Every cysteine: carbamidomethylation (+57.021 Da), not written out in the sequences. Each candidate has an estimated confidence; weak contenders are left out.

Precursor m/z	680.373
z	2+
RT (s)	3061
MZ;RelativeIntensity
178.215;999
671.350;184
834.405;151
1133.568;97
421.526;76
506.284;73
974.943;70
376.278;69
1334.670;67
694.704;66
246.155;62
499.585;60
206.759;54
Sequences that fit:
1) LLGK[GG]YPNVDAR (confidence 0.90)
Modified residues: a diglycine remnant of ubiquitin on K4 | Chemical formula: C60H98N18O18 | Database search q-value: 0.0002 | From protein: Ceramide glucosyltransferase (UGCG, Q16739) | Protein positions: 101-111 | Protein's organism: Homo sapiens | Precursor neutral mass: 1358.731 Da
Identified fragments: [(671.35, "y6"), (834.41, "y7"), (1133.57, "y9"), (246.16, "y2")]

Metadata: Source species: Homo sapiens. HEK293T lysates trypsin-digested; K-ε-GG ubiquitin remnant peptides enriched (PTMScan kit); EASY-nLC 1200 C18 120-min gradient; Orbitrap Fusion Lumos DDA, HCD 30%. Experimental condition: strain: HEK293T; material: cells; genotype: mysterin wild type overexpression; extract: K-ε-GG ubiquitin remnant peptide enrichment. Peptides were produced with trypsin as the protease. Instrument: Orbitrap Fusion Lumos (fragmentation by HCD).